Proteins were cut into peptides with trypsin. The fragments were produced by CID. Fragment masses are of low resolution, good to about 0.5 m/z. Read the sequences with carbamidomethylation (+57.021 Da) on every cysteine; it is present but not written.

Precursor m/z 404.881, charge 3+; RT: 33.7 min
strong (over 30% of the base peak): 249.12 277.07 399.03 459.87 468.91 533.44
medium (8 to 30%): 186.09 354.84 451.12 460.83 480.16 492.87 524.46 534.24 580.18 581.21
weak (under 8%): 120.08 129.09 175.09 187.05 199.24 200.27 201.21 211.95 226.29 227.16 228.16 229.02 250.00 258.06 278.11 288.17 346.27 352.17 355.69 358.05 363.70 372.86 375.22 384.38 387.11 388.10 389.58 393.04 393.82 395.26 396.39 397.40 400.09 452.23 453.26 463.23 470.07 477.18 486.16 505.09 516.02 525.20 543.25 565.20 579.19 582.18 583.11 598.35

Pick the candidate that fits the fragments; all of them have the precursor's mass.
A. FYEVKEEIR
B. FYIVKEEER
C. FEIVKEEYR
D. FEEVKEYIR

It is D, FEEVKEYIR.

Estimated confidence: near certain, 99%
Fragment assignments: {"175.09": "y1", "249.12": "a2", "277.07": "b2", "288.17": "y2", "354.84": "y5++", "399.03": "p-H2O+++", "451.12": "y3", "452.23": "y3 M+1", "468.91": "y7++", "505.09": "b4", "524.46": "y8-H2O++", "533.44": "y8++", "580.18": "y4"}